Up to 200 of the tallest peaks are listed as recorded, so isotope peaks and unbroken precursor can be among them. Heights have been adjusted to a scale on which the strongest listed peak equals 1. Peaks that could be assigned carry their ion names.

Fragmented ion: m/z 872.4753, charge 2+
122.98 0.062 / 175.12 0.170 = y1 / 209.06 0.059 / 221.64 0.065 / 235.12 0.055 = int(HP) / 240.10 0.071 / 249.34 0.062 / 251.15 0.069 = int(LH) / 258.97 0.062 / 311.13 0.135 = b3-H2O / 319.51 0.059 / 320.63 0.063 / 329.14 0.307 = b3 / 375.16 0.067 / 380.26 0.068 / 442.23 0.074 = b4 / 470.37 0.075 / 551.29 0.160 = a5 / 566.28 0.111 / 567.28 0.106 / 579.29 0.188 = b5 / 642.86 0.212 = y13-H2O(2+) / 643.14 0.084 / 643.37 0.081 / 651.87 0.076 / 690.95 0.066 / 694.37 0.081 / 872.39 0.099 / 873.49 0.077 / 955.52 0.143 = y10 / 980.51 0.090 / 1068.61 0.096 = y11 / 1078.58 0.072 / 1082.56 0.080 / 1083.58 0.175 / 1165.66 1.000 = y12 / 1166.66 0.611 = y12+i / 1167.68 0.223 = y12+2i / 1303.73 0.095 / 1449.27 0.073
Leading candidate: EAQLHPIGVAGTQPAVR
How sure: fairly confident
Also possible: n/a
PTMs: none
Molecular formula: C76H126N24O23
Calculated monoisotopic mass: 1742.9428 Da
Error: -3.9 ppm
Backbone bonds with an ion: 6 of 16
Protein's organism: Nitrospira moscoviensis
Order not fixed by the main ion series: E1-Q3, G8-V16

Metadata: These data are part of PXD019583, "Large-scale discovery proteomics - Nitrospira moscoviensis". Sample species: Nitrospira moscoviensis. Conditions of this sample: run type: fraction series; strain: M-1; genome: NZ_CP011801.1; material: cells; medium: NOB mineral salts medium with nitrite; setting: membrane bioreactor, steady state; extract: soluble protein fraction, high pH reversed-phase fractionated; fraction: high pH fraction 4. The peptides come from proteins digested with trypsin. Instrument | Q Exactive.